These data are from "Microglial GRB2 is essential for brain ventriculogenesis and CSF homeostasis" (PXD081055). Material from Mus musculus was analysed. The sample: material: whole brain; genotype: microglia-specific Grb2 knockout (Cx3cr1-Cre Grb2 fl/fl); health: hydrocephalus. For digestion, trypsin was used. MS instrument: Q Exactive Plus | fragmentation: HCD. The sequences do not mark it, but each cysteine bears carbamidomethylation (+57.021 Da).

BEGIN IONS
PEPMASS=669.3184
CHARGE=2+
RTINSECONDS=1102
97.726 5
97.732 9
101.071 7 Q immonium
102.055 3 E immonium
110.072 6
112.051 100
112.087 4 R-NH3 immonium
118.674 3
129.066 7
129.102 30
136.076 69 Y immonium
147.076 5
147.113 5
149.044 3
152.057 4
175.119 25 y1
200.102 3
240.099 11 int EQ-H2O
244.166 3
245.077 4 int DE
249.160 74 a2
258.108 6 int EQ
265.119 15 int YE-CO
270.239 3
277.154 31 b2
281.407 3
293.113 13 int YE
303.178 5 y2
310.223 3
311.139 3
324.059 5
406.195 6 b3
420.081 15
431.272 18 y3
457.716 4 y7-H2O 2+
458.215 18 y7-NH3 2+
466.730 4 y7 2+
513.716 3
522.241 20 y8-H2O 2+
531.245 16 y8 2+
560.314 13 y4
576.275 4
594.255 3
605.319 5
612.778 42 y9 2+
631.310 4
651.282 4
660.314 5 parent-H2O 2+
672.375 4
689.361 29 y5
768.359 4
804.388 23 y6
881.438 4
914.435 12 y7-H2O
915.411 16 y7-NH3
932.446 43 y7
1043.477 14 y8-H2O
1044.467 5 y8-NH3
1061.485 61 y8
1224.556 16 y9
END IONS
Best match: IYEQDEEKQR - near certain, 99%
Mods: none; Share of listed intensity explained: 72%; Cleavages seen: 9 of 9; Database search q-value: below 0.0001; From protein: Glyoxalase domain-containing protein 4 (Glod4, Q9CPV4); Taxon: Mus musculus; Precursor neutral mass: 1336.622 Da; Order not shown by the fragments: none